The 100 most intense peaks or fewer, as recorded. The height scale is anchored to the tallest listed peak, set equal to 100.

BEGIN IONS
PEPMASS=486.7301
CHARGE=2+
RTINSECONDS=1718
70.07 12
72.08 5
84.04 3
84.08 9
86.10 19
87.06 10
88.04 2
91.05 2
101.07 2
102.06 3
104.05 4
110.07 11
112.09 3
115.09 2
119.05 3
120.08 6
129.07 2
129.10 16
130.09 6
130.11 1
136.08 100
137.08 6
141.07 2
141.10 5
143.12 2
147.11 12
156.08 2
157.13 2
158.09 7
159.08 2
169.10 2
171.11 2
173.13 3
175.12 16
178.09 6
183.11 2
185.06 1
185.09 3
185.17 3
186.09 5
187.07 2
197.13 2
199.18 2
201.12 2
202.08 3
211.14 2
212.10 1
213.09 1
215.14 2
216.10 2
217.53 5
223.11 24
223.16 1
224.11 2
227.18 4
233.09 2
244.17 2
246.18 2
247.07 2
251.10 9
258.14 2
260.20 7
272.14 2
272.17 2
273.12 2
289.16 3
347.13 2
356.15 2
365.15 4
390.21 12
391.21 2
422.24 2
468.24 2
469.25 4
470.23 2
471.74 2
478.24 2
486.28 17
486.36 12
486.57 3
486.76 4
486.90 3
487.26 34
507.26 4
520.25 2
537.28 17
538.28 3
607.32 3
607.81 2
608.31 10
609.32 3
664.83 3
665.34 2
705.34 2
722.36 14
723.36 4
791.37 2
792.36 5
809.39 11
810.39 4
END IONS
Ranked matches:
#1 YSNAFTNR	0.99
Elemental formula: C42H61N13O14; Calculated mass: 971.4461 Da; Mass error: -0.5 ppm; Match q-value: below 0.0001; From protein: Dolichyl-diphosphooligosaccharide--protein glycosyltransferase subunit MAGT1 (Magt1, Q9CQY5); Taxon: Mus musculus; Observed mass: 971.446 Da; Residues whose order the peaks leave open: none
Assignments: 136.08 Imm-Y, 223.11 a2, 537.28 y4, 175.12 y1, 722.36 y6, 390.21 y3, 809.39 y7, 87.06 Imm-N, 608.31 y5, 251.10 b2, 158.09 y1-17, 120.08 Imm-F, 137.08 Imm-Y isotope, 186.09 int NA, 792.36 y7-17, 723.36 y6 isotope, 365.15 b3, 810.39 y7 isotope, 538.28 y4 isotope, 112.09 Imm-R-17, 289.16 y2, 609.32 y5 isotope, 202.08 int SN, 391.21 y3 isotope, 347.13 b3-18, 273.12 int SNA, 520.25 y4-17, 272.14 y2-17, 216.10 int TN, 224.11 a2 isotope, 233.09 b2-18

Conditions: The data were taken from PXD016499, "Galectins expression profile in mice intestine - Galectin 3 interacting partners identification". The sample material stems from Mus musculus. Sample details: strain: C57BL/6; material: jejunum enterocytes. The digesting enzyme was trypsin. Ions fragmented via HCD.